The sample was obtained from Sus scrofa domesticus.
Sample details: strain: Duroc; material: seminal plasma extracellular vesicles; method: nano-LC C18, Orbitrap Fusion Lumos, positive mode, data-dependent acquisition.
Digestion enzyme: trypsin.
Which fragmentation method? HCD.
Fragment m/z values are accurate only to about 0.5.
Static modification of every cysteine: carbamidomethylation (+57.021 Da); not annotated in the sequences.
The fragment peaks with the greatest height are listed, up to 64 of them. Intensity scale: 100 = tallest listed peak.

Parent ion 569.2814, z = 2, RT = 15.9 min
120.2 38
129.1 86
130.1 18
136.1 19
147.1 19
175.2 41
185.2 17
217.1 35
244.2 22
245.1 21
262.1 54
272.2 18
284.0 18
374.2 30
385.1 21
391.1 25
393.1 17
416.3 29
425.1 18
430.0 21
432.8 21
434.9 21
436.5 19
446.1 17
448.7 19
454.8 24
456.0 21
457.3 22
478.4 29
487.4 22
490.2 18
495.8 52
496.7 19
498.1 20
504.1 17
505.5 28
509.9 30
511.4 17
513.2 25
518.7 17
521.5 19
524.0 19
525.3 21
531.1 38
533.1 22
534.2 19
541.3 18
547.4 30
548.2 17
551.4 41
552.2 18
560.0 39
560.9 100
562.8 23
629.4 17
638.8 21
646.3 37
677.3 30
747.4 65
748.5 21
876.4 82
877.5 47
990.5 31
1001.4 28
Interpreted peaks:
175.2,y1
244.2,b2-H2O
262.1,b2
374.2,y6^2 or b3-NH3
391.1,b3
416.3,y3
495.8,y8^2
513.2,y4-H2O
531.1,y4
560.0,p-H2O^2
646.3,y5
747.4,y6
748.5,y6 isotope
876.4,y7
877.5,y7 isotope
990.5,y8
Matches:
1) FNETDDLKR (99%)
Mods: none | Precursor mass error: +1.8 ppm | Matched intensity: 35% | Cleavages seen: 7 of 8 | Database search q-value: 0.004 | Order not shown by the fragments: L7-K8